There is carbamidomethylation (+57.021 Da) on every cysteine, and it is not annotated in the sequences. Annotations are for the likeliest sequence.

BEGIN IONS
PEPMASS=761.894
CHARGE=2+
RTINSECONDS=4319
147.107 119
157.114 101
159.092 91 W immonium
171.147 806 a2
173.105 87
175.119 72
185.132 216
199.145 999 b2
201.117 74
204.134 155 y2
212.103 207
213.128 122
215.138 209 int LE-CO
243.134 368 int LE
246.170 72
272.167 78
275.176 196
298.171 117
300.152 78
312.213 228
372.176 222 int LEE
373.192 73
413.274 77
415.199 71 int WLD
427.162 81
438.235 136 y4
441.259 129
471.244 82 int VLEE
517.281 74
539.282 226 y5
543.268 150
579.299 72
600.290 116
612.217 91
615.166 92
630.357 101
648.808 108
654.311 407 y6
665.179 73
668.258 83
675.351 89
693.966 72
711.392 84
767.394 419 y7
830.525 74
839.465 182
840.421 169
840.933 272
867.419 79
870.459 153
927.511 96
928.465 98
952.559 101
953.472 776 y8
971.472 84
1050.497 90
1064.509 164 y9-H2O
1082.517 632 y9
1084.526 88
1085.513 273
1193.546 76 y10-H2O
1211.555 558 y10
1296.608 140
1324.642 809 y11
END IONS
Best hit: VVLEEWLDTYAGK
Conf.: 0.99
Runners-up: none in contention
Mods: none
Molecular formula: C71H107N15O22
Theoretical neutral mass: 1521.7715 Da
Residues whose order the peaks leave open: Y10-A11, G12-K13

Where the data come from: The sample originates from Toxoplasma gondii ME49. The sample was digested using trypsin.